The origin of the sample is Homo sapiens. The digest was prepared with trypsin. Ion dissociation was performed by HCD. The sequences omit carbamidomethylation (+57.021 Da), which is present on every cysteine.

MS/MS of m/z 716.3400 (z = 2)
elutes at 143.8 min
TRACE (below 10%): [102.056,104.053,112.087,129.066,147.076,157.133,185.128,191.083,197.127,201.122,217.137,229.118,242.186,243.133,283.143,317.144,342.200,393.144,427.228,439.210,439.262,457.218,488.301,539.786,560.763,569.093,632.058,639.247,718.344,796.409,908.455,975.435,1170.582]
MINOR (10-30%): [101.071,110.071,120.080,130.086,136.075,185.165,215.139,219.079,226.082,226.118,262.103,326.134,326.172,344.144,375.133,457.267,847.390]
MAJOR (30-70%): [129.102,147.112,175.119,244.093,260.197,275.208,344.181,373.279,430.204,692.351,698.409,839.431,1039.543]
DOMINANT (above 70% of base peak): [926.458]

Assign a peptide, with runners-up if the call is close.
SSSMLSFSNTDKK 0.99

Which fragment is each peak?
y8 926.458
y1-H2O 129.102
b3-H2O 244.093
y1 147.112
y9 1039.543
y6 692.351
y2 275.208
y7 839.431
b3 262.103
b4-H2O 375.133
y1-NH3 130.086
F immonium 120.080
a2 147.076
M immonium 104.053
y8-H2O 908.455
b4 393.144
y10 1170.582

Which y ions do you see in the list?
y1, y2, y6, y7, y8, y9 and y10.

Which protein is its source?
Tripartite motif-containing protein 42 (TRIM42, Q8IWZ5), residues 536 to 548.

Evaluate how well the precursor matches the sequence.
m/z calculated: 716.3428. Resulting error: -4.0 ppm.